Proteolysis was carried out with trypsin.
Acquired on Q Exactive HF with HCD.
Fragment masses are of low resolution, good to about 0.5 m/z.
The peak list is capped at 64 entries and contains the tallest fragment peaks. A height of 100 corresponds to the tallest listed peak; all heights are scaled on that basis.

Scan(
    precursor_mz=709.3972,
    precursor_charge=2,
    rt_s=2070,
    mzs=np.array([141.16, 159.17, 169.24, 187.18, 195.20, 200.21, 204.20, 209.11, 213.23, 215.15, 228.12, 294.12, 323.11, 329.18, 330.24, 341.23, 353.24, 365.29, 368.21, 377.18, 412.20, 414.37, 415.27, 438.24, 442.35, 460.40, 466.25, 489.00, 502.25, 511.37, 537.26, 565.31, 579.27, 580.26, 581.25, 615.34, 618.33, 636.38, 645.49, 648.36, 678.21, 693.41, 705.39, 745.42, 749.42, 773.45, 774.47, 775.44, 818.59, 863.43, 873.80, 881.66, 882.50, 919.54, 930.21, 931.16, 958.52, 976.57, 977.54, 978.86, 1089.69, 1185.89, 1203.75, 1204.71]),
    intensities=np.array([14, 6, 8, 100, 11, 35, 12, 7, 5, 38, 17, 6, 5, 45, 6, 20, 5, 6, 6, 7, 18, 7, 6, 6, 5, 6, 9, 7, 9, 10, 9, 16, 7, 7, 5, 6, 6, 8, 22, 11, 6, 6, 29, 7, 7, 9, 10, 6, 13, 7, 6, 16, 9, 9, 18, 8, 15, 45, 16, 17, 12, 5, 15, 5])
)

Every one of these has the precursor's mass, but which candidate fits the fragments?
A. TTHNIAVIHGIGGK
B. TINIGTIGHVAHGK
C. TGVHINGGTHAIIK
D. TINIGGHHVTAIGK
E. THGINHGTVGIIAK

The answer is TINIGTIGHVAHGK, option B. A count of matched b and y ions gives 4 for A, 18 for B, 5 for C, 13 for D and 2 for E.

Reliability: 0.99
Annotated peaks: 204.20 (y2), 341.23 (y3), 412.20 (y4), 511.37 (y5), 648.36 (y6), 705.39 (y7), 353.24 (y7++), 818.59 (y8), 919.54 (y9), 460.40 (y9++), 976.57 (y10), 489.00 (y10++), 1089.69 (y11), 1203.75 (y12), 215.15 (b2), 329.18 (b3), 442.35 (b4), 636.38 (b13++), 958.52 (y10-H2O), 187.18 (a2), 414.37 (a4), 977.54 (y10 iso1), 1204.71 (y12 iso1)